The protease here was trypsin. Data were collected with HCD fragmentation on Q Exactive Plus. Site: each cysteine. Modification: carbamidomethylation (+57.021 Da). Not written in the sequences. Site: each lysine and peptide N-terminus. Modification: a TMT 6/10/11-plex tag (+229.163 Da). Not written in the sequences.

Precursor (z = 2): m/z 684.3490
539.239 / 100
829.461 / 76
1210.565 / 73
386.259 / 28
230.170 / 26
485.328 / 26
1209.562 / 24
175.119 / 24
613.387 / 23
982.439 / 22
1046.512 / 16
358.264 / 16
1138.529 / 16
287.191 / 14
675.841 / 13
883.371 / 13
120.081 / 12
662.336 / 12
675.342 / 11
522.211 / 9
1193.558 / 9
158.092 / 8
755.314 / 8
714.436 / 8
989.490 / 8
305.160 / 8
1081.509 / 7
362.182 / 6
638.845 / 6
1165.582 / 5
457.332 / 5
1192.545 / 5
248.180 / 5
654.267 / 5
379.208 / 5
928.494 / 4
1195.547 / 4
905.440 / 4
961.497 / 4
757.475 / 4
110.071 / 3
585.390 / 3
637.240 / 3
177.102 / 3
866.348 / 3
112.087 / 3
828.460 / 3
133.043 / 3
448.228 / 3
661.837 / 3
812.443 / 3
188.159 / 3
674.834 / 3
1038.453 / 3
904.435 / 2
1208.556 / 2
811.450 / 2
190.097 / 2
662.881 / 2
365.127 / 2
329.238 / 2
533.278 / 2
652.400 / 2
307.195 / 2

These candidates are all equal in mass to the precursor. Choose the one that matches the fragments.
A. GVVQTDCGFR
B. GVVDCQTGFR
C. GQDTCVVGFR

A.

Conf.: 99%
Peak assignments: 539.24: y4, 829.46: b6, 386.26: b2, 230.17: tag ion, 485.33: b3, 175.12: y1, 613.39: b4, 982.44: y8, 1046.51: b8, 358.26: a2, 287.19: b1, 675.84: precursor-17(2+), 883.37: y7, 120.08: imm(F), 675.34: precursor-18(2+), 522.21: y4-17, 158.09: y1-17, 755.31: y6, 714.44: b5, 989.49: b7, 305.16: y2-17, 1081.51: y9, 362.18: y3-17, 457.33: a3, 654.27: y5, 379.21: y3, 961.50: a7, 585.39: a4, 637.24: y5-17, 866.35: y7-17, 112.09: imm(R-17), 133.04: imm(C(cam)), 811.45: b6-18, 365.13: internal-CGF